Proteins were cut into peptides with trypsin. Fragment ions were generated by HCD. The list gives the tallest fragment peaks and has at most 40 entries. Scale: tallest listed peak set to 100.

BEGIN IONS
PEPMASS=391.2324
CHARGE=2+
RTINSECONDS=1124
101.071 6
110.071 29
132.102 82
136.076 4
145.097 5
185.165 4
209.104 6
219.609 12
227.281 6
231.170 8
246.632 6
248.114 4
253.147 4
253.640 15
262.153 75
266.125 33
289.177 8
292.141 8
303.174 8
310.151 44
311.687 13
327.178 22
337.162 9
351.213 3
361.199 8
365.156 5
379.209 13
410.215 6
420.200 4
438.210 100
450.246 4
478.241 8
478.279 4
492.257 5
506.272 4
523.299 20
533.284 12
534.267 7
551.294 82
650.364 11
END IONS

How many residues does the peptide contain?
A total of 7 residues.

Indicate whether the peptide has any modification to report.
No reportable modification.

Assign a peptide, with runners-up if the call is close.
TAHQLVL
ID confidence: 90%

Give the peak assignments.
y1 (132.102), y2 (231.170), b3 (310.151), b4 (438.210), b4^2 (219.609), b5 (551.294), b6 (650.364), b3-H2O (292.141), b4-H2O (420.200), b5-H2O (533.284), b5-NH3 (534.267), a2 (145.097), a4 (410.215), a5 (523.299), internal AH (209.104), internal HQ (266.125), internal AHQ (337.162), internal HQL (379.209), internal AHQL (450.246), internal HQLV (478.279), imm Q (101.071), imm H (110.071)

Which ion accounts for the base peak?
The ion b4 gives the peak at m/z 438.210; it corresponds to the first 4 residues (TAHQ), charge 1+.

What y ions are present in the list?
y1 and y2.